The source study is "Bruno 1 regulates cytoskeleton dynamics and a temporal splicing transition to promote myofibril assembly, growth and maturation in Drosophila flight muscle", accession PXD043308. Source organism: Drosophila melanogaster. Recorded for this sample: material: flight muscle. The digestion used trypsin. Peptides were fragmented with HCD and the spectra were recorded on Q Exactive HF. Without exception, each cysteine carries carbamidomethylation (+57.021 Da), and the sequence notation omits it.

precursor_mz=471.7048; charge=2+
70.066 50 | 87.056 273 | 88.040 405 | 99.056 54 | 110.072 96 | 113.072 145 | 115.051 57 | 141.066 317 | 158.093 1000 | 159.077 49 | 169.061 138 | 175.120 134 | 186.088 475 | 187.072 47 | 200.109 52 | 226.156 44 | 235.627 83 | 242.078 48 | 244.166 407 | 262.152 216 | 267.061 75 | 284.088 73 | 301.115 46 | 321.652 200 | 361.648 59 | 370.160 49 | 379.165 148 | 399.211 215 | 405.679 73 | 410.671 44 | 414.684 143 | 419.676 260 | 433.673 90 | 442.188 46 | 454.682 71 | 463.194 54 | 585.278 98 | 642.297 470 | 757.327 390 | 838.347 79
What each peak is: {"87.056": "a1", "88.040": "imm D", "110.072": "imm H", "158.093": "a2", "159.077": "internal AD-CO", "169.061": "b2-NH3", "175.120": "y1", "186.088": "b2", "187.072": "internal AD", "235.627": "y4++", "262.152": "y2", "284.088": "b3-NH3", "301.115": "b3", "321.652": "y6++", "370.160": "y7-H2O++", "379.165": "y7++", "399.211": "y3", "405.679": "y8-H2O++", "414.684": "y8++", "463.194": "prec-NH3++", "585.278": "y5", "642.297": "y6", "757.327": "y7"}
Best match: NADGDAHSR
Confidence in the match: 0.99
PTMs: none | Chemical formula: C35H55N15O16 | Share of listed intensity explained: 72% | Cleavages seen: 8 of 8